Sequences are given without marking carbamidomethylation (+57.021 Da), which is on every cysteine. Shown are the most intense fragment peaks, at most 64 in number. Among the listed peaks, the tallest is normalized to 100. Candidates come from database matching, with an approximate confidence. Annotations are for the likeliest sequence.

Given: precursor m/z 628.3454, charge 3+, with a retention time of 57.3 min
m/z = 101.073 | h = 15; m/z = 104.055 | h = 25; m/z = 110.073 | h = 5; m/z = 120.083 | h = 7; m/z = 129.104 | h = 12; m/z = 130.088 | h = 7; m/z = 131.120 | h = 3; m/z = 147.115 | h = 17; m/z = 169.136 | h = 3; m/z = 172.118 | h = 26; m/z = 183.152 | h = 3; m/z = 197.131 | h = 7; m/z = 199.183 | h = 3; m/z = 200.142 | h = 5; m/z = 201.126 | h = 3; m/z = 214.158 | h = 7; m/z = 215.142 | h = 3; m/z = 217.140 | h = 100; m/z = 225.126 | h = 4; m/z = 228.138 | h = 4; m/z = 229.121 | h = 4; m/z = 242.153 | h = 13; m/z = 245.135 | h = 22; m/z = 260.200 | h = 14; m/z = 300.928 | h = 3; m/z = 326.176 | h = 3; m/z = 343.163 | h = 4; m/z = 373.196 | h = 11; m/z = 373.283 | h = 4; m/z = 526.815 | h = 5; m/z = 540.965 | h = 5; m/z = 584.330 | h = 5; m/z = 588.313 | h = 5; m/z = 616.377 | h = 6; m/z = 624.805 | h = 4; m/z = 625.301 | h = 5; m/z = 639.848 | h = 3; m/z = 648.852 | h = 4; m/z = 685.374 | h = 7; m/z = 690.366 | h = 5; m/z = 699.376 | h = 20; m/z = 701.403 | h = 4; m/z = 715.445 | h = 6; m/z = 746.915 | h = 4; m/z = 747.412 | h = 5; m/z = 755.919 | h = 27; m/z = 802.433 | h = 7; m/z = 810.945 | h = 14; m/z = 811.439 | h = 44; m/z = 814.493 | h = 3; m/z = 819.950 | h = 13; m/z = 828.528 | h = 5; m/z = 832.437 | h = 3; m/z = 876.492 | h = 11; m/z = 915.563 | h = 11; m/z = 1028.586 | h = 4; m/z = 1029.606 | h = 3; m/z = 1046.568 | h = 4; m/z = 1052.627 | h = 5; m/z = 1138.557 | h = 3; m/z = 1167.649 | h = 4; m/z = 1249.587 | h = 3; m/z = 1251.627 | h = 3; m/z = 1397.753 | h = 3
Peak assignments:
- 147.115: y1 +K
- 260.200: y2 +L
- 373.283: y3 +L
- 616.377: y5 +NE
- 715.445: y6 +V
- 828.528: y7 +L
- 915.563: y8 +S
- 1052.627: y9 +H
- 526.815: y9++
- 1167.649: y10 +D
- 584.330: y10++
- 648.852: y11++ +E
- 1397.753: y12 +T
- 699.376: y12++
- 755.919: y13++ +L
- 819.950: y14++ +Q
- 876.492: y15++ +L
- 245.135: b2 +ML
- 373.196: b3 +Q
- 129.104: y1-H2O
- 130.088: y1-NH3
- 639.848: y11-H2O++
- 690.366: y12-H2O++
- 746.915: y13-H2O++
- 747.412: y13-NH3++
- 810.945: y14-H2O++
- 811.439: y14-NH3++
- 217.140: a2
- 197.131: internal LT-H2O
- 201.126: internal SL
- 214.158: internal LQ-CO
- 215.142: internal LT
- 242.153: internal LQ
- 343.163: internal VNE
- 101.073: imm(Q)
- 104.055: imm(M)
- 110.073: imm(H)
Candidates:
1. MLQLTEDHSLVNELLK - very high, 99%
Modified residues: none | Formula: C82H139N21O27S | Theoretical neutral mass: 1881.9870 Da | Matched intensity: 78% | Bonds covered: 14 of 15 | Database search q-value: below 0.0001 | Protein's organism: Carnobacterium divergens | Observed mass: 1882.014 Da

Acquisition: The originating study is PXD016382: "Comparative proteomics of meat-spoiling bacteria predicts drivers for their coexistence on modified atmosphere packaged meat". The sample: material: bacterial cells; medium: meat simulation medium; time: exponential growth phase. Digestion protease: trypsin. Fragmentation by HCD; spectra measured on Q Exactive HF-X.